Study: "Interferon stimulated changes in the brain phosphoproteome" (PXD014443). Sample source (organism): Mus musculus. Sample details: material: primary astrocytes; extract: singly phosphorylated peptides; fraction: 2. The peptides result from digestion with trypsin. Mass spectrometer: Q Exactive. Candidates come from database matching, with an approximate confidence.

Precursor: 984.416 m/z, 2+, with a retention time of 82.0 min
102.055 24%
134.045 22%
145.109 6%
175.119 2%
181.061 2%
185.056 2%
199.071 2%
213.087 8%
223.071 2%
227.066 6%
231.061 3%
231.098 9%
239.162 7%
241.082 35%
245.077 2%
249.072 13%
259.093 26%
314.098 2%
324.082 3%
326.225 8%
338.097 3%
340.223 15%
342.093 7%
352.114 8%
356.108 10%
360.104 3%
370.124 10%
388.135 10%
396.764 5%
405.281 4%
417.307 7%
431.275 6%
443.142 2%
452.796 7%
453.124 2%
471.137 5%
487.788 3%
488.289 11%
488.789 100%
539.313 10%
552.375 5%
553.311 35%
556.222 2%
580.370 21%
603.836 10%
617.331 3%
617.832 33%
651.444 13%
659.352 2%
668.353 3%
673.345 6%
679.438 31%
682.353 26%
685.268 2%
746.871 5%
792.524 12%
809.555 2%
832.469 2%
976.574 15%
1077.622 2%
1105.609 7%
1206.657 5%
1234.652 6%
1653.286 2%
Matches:
1) (+144.10)-K(+144.10)YVIS(+79.97)DEEEEEDD, 99%
PTMs: an iTRAQ 4-plex tag on the N-terminus, an iTRAQ 4-plex tag on K1 and phosphorylation on S5; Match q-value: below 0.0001; Observed mass: 1966.817 Da
Fragment ions: 488.789 [b6-H3PO4(2+)], 553.311 [b7-H3PO4(2+)], 241.082 [internal EE-H2O], 617.832 [b8-H3PO4(2+)], 679.438 [b3], 682.353 [b9-H3PO4(2+)], 259.093 [internal EE], 102.055 [imm E], 134.045 [y1], 580.370 [b2], 976.574 [b6-H3PO4], 651.444 [a3], 249.072 [y2], 792.524 [b4], 388.135 [internal EEE], 370.124 [internal EEE-H2O], 231.098 [internal EE-CO], 417.307 [b1], 1105.609 [b7-H3PO4], 1234.652 [b8-H3PO4], 145.109 [whole tag], 227.066 [internal DE-H2O], 746.871 [b10-H3PO4(2+)], 552.375 [a2], 360.104 [y3-H2O], 231.061 [y2-H2O], 245.077 [internal DE]